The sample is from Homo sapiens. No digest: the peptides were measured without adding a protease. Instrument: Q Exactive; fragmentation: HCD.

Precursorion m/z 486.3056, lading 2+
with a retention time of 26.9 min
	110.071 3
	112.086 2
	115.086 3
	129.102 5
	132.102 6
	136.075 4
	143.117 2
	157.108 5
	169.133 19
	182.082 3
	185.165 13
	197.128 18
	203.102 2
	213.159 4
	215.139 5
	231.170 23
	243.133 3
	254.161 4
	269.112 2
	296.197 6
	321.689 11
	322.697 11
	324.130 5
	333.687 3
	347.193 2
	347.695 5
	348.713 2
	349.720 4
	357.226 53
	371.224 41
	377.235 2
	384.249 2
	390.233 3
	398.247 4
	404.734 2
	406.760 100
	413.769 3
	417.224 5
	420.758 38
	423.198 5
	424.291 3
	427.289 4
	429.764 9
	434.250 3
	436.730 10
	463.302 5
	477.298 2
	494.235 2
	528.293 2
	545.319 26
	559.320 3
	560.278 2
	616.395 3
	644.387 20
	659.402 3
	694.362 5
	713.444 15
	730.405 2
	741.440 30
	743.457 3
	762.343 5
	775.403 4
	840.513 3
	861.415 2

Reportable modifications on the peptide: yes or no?
No, nothing to report.

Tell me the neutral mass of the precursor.
The calculation (m/z − 1.00728) × 2 returns 970.597 Da.

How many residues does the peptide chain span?
Residues: 8.

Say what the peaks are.
112.086 → R-NH3 immonium
132.102 → y1+
136.075 → Y immonium
213.159 → y2-H2O+
231.170 → y2+
254.161 → b2+
296.197 → int(PVV)
321.689 → b5++
371.224 → b6++
417.224 → b3+
420.758 → b7++
424.291 → int(KPVV)
427.289 → y4+
477.298 → precursor-H2O++
528.293 → b4-NH3+
545.319 → b4+
713.444 → a6+
741.440 → b6+
840.513 → b7+

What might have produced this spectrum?
RPYKPVVL
Confidence in the match: 0.99

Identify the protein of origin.
Bifunctional arginine demethylase and lysyl-hydroxylase JMJD6 (JMJD6, Q6NYC1), residues 65 to 72.

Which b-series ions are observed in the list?
b2, b3, b4, b5, b6 and b7.